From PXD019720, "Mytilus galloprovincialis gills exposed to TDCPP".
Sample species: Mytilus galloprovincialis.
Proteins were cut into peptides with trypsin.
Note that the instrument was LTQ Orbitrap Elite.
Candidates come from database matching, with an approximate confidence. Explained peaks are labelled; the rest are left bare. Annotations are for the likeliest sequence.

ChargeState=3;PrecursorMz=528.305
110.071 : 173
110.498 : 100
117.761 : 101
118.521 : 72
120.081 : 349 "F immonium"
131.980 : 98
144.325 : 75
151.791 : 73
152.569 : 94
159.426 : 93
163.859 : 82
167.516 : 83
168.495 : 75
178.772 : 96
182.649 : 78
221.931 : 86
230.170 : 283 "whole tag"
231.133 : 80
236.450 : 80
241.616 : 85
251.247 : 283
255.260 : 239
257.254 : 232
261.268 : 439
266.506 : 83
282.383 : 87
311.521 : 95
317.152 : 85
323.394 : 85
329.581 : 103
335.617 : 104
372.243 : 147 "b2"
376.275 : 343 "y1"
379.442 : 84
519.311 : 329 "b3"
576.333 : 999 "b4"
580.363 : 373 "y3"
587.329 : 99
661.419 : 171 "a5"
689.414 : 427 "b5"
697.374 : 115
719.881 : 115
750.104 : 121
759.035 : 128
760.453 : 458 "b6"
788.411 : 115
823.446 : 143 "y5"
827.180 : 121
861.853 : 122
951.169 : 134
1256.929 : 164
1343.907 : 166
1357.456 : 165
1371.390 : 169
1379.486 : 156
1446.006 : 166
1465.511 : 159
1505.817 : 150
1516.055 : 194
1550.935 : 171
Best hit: [TMT6plex]-AAFGLANEGFK[TMT6plex]
Confidence in the match: 0.99
Formula: C68[13C]8H117N15[15N]2O19; Calculated mass: 1581.8921 Da; Bonds covered: 7 of 10; From protein: Succinate dehydrogenase (Ubiquinone) flavoprotein subunit (MGAL_10B018239, A0A8B6D2H6); Location: 79-89; Precursor neutral mass: 1581.893 Da; Order taken from the database: A1-A2, N7-E8, G9-F10